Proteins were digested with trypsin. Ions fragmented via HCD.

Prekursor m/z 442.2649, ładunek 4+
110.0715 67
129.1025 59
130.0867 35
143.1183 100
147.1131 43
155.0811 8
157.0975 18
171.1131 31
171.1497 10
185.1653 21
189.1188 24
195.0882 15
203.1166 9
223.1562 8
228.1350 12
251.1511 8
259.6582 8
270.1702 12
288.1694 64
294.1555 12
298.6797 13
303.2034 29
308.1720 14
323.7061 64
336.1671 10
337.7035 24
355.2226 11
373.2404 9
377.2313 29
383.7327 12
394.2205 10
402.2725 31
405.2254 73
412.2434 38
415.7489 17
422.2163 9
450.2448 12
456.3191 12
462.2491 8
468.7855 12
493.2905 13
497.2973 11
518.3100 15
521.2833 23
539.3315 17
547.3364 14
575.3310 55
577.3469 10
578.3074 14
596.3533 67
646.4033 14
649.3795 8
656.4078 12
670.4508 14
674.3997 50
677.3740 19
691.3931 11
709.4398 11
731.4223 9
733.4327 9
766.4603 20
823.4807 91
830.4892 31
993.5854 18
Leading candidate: PGLHIGVVGLGGLGHVGVK
P(correct): 0.99
Modifications: none
Precursor mass error: -3.3 ppm
Intensity explained: 79%
Bonds covered: 15 of 18
Stretches of unproven order: P1-G2, L3-H4, G17-V18
Explained peaks:
110.0715 67 Imm-H
129.1025 59 y1-H2O
130.0867 35 y1-NH3
143.1183 100 int GL-CO
147.1131 43 y1
155.0811 8 b2
157.0975 18 int GV
171.1131 31 int GL
171.1497 10 n/a
185.1653 21 n/a
189.1188 24 n/a
195.0882 15 int GH
203.1166 9 b4(2+)
223.1562 8 int LH-CO
228.1350 12 int GLG
251.1511 8 int LH
259.6582 8 b5(2+)
270.1702 12 y5(2+)
288.1694 64 b6(2+)
294.1555 12 int GHV
298.6797 13 y6(2+)
303.2034 29 y3
308.1720 14 int GLH
323.7061 64 n/a
336.1671 10 n/a
337.7035 24 b7(2+)
355.2226 11 y7(2+)
373.2404 9 n/a
377.2313 29 a4
383.7327 12 y8(2+)
394.2205 10 n/a
402.2725 31 y4
405.2254 73 b4
412.2434 38 y9(2+)
415.7489 17 b9(2+)
422.2163 9 n/a
450.2448 12 n/a
456.3191 12 n/a
462.2491 8 n/a
468.7855 12 y10(2+)
493.2905 13 n/a
497.2973 11 y11(2+)
518.3100 15 b5
521.2833 23 n/a
539.3315 17 y5
547.3364 14 a6
575.3310 55 b6
577.3469 10 n/a
578.3074 14 n/a
596.3533 67 y6
646.4033 14 a7
649.3795 8 n/a
656.4078 12 n/a
670.4508 14 n/a
674.3997 50 b7
677.3740 19 n/a
691.3931 11 n/a
709.4398 11 y7
731.4223 9 n/a
733.4327 9 n/a
766.4603 20 y8
823.4807 91 y9
830.4892 31 b9
993.5854 18 y11